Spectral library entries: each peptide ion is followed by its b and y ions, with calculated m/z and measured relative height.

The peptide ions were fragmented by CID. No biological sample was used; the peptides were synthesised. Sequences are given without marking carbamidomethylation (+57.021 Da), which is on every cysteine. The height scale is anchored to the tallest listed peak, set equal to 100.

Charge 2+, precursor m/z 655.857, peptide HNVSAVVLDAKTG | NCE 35
252.1091:28 "b2"
302.6687:5 "y6²⁺"
305.1819:11 "y3"
351.1775:22 "b3"
352.2029:11 "y7²⁺"
354.1954:16 "b7²⁺"
376.2191:28 "y4"
410.7374:14 "b8²⁺"
437.2556:6 "y9²⁺"
438.2096:9 "b4"
468.2509:23 "b9²⁺"
480.7717:8 "y10²⁺"
491.2460:70 "y5"
503.7694:8 "b10²⁺"
509.2467:34 "b5"
530.3058:8 "y11²⁺"
587.3273:53 "y12²⁺"
604.3301:28 "y6"
608.3151:86 "b6"
618.3408:67 "b12²⁺"
703.3985:23 "y7"
707.3835:50 "b7"
802.4669:16 "y8"
820.4676:45 "b8"
873.5040:12 "y9"
935.4945:84 "b9"
960.5360:33 "y10"
1006.5316:100 "b10"
1059.6045:47 "y11"
1134.6266:16 "b11"
1173.6473:38 "y12"

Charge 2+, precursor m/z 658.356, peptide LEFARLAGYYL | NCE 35
243.1339:6 "b2"
295.1652:50 "y2"
390.2024:2 "b3"
458.2286:6 "y3"
461.2395:2 "b4"
511.2769:16 "b9²⁺"
515.2500:16 "y4"
537.2925:9 "y9²⁺"
586.2871:7 "y5"
592.8086:84 "b10²⁺"
601.8138:3 "y10²⁺"
617.3406:8 "b5"
699.3712:4 "y6"
730.4246:13 "b6"
801.4617:70 "b7"
855.4723:6 "y7"
858.4832:17 "b8"
926.5094:6 "y8"
1021.5466:100 "b9"
1073.5779:21 "y9"
1184.6099:8 "b10"

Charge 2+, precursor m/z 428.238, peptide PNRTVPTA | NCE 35
191.1026:3 "y2"
284.6637:1 "b5²⁺"
288.1554:61 "y3"
333.1901:20 "b6²⁺"
368.2041:2 "b3"
383.7140:42 "b7²⁺"
387.2238:2 "y4"
469.2518:2 "b4"
568.3202:100 "b5"
644.3726:2 "y6"
758.4155:2 "y7"
766.4206:2 "b7"

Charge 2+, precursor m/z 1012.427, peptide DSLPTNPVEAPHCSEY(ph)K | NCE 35
390.1425:6 "y2"
606.2171:4 "y4"
628.2937:4 "b6"
698.7838:4 "y11²⁺"
709.8221:3 "b13²⁺"
725.3464:1 "b7"
753.3381:2 "b14²⁺"
755.8052:9 "y12²⁺"
766.2477:5 "y5"
806.3291:14 "y13²⁺"
824.4149:5 "b8"
854.8555:100 "y14²⁺"
903.3066:10 "y6"
911.3975:14 "y15²⁺"
939.3742:1 "b16²⁺"
953.4575:9 "b9"
954.9135:34 "y16²⁺"
1000.3594:33 "y7"
1024.4945:2 "b10"
1071.3965:32 "y8"
1200.4391:8 "y9"
1258.6062:4 "b12"
1299.5076:5 "y10"
1396.5603:50 "y11"
1418.6368:4 "b13"
1505.6689:1 "b14"
1510.6033:4 "y12"
1611.6509:1 "y13"
1634.7115:2 "b15"
1708.7036:2 "y14"

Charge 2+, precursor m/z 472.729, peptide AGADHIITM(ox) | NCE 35
166.0532:21 "y1"
267.1009:74 "y2"
380.1850:6 "y3"
390.2060:2 "b8²⁺"
408.6996:4 "y7²⁺"
437.2104:3 "y8²⁺"
452.1888:3 "b5"
565.2729:9 "b6"
678.3569:100 "b7"
745.3549:1 "y6"
779.4046:42 "b8"

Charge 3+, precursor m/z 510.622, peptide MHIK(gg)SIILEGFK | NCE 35
240.6263:1 "y4²⁺"
269.1067:20 "b2"
294.1812:3 "y2"
297.1683:7 "y5²⁺"
312.6679:11 "b4²⁺"
351.2027:18 "y3"
353.7103:21 "y6²⁺"
356.1840:11 "b5²⁺"
382.1907:18 "b3"
410.2524:5 "y7²⁺"
412.7260:62 "b6²⁺"
453.7684:6 "y8²⁺"
469.2680:45 "b7²⁺"
480.2453:42 "y4"
525.8101:17 "b8²⁺"
574.8373:10 "y9²⁺"
590.3314:15 "b9²⁺"
593.3293:100 "y5"
618.8421:4 "b10²⁺"
624.3286:18 "b4"
631.3793:20 "y10²⁺"
692.3763:7 "b11²⁺"
699.9088:14 "y11²⁺"
706.4134:92 "y6"
711.3607:7 "b5"
819.4974:6 "y7"
824.4447:15 "b6"
906.5295:8 "y8"
937.5288:5 "b7"

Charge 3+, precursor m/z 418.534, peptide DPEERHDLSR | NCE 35
342.1296:44 "b3"
375.2350:33 "y3"
382.6697:44 "b6²⁺"
392.2146:44 "y6²⁺"
440.1832:33 "b7²⁺"
456.7359:100 "y7²⁺"
490.2620:22 "y4"
521.2573:100 "y8²⁺"

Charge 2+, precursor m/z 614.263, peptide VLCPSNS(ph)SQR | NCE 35
175.1190:2 "y1"
373.1904:6 "b3"
508.1868:14 "y8²⁺"
557.2752:20 "b5"
564.7288:100 "y9²⁺"
758.2829:1 "y6"
855.3356:11 "y7"
1015.3663:1 "y8"
1053.4071:8 "b9"

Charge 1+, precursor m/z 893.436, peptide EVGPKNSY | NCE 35
383.1561:2 "y3"
511.2511:18 "y4"
608.3038:57 "y5"
625.3304:12 "b6"
665.3253:100 "y6"
712.3624:29 "b7"
764.3937:20 "y7"

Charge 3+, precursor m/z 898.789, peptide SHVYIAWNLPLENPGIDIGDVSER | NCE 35
304.1616:2 "y2"
324.1666:3 "b3"
391.1936:14 "y3"
445.7143:1 "y8²⁺"
486.2403:3 "b8²⁺"
487.2299:3 "b4"
490.2620:14 "y4"
542.7823:8 "b9²⁺"
579.2935:100 "y11²⁺"
591.3087:3 "b10²⁺"
600.3140:9 "b5"
605.2889:17 "y5"
636.3149:22 "y12²⁺"
647.8508:3 "b11²⁺"
662.3104:87 "y6"
671.3511:14 "b6"
700.8362:5 "y13²⁺"
712.3721:29 "b12²⁺"
769.3936:55 "b13²⁺"
775.3945:27 "y7"
805.9047:74 "y15²⁺"
817.9199:11 "b14²⁺"
846.4307:20 "b15²⁺"
857.4304:16 "b7"
862.4467:24 "y16²⁺"
890.4214:70 "y8"
919.4681:9 "y17²⁺"
960.4861:36 "b17²⁺"
971.4734:23 "b8"
1003.5055:32 "y9"
1012.5078:22 "y18²⁺"
1017.0282:73 "b18²⁺"
1045.5389:17 "b19²⁺"
1048.0264:10 "y19²⁺"
1060.5270:16 "y10"
1084.5575:83 "b9"
1103.0524:15 "b20²⁺"
1104.5684:4 "y20²⁺"
1152.5865:38 "b21²⁺"
1157.5797:88 "y11"
1181.6102:1 "b10"
1186.1001:1 "y21²⁺"
1196.1027:4 "b22²⁺"
1260.6239:3 "b23²⁺"
1271.6227:31 "y12"
1294.6942:8 "b11"
1400.6652:6 "y13"
1423.7368:14 "b12"
1513.7493:2 "y14"
1537.7798:35 "b13"
1610.8020:14 "y15"

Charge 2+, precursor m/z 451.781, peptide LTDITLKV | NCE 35
215.1390:23 "b2"
246.1812:7 "y2"
330.1660:6 "b3"
359.2653:4 "y3"
393.2420:25 "b7²⁺"
443.2500:100 "b4"
460.3130:12 "y4"
544.2977:4 "b5"
573.3970:7 "y5"
657.3818:18 "b6"
688.4240:57 "y6"
785.4767:19 "b7"
789.4716:10 "y7"